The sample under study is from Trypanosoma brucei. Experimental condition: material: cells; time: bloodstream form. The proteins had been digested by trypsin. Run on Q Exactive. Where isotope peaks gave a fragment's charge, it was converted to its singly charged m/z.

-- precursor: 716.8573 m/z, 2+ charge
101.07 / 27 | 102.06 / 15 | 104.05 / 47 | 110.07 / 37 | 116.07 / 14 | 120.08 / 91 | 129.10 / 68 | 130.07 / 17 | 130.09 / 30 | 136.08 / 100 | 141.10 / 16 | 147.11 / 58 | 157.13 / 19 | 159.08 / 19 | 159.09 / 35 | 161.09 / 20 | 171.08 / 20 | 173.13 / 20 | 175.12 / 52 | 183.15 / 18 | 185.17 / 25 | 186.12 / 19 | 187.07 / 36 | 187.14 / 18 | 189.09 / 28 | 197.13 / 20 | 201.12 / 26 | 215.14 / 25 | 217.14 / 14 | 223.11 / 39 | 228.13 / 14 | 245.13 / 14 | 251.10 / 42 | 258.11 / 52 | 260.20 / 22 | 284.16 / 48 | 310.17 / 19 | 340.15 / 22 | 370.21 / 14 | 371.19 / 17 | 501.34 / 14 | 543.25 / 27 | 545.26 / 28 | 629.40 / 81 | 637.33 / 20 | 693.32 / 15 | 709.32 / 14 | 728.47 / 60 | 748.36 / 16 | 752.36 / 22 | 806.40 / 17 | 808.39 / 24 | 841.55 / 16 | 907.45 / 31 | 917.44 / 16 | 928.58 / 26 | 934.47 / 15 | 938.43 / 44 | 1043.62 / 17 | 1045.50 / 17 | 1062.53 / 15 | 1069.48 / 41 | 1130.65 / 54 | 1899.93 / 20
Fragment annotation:
147.11  y1
806.40  y7
934.47  y8
1062.53  y9
187.07  b2
258.11  b3
371.19  b4
129.10  y1-H2O
130.09  y1-NH3
917.44  y8-NH3
1045.50  y9-NH3
159.08  a2
101.07  imm Q
Likeliest peptide: DAALQQLLC(+57.02)DASK
P(correct): 0.99
Mods: carbamidomethylation on C9; Calculated monoisotopic mass: 1431.7028 Da; Precursor error: -1.9 ppm; Intensity explained: 21%; Bond coverage: 6 of 12; Protein: Protein kinase, putative (Tb10.70.5920, Q38C51); Location: 200-212; Taxon: Trypanosoma brucei; Measured neutral mass: 1431.700 Da